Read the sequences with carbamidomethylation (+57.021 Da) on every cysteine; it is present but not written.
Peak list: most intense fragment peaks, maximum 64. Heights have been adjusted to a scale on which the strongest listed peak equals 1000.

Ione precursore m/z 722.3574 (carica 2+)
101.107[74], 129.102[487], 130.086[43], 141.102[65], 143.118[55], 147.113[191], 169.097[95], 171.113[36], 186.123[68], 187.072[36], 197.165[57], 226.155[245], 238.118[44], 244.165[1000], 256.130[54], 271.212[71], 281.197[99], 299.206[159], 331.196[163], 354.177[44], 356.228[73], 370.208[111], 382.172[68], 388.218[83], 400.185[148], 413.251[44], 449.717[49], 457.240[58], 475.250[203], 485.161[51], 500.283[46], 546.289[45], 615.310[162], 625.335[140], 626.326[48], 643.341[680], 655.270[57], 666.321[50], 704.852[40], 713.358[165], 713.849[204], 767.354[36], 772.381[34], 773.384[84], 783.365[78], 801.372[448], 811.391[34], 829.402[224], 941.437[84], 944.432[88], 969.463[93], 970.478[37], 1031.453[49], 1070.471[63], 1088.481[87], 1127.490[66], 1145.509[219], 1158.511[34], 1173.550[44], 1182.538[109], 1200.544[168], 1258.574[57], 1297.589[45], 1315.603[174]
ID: KGLGGSDGEPASGSPK
How sure: confident
Not ruled out: none in contention
Mods: none
Elemental formula: C59H98N18O24
Calculated monoisotopic mass: 1442.7001 Da
Mass error: +0.1 ppm
Intensity explained: 90%
Observed mass: 1442.700 Da
Interpreted peaks:
101.107,a1
129.102,y1-H2O
130.086,y1-NH3
143.118,internal GL-CO
147.113,y1
169.097,b2-NH3
171.113,internal GL
186.123,b2
187.072,internal GE
226.155,y2-H2O
238.118,internal PAS-H2O
244.165,y2
256.130,internal PAS
271.212,a3
281.197,b3-H2O
299.206,b3
331.196,y3
356.228,b4
370.208,y4-H2O
388.218,y4
400.185,internal PASGS
413.251,b5
449.717,b10^2
457.240,y5-H2O
475.250,y5
500.283,b6
546.289,y6
615.310,b7
625.335,y7-H2O
643.341,y7
713.358,p-H2O^2
713.849,p-NH3^2
772.381,y8
783.365,b9-H2O
801.372,b9
811.391,y9-H2O
829.402,y9
944.432,y10
969.463,b11
1031.453,y11
1070.471,y12-H2O
1088.481,y12
1127.490,y13-H2O
1145.509,y13
1182.538,b14-H2O
1200.544,b14
1258.574,y14
1297.589,b15
1315.603,y15

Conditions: Sample conditions: run type: standard. Dissociation method: HCD. Origin: chemical peptide synthesis.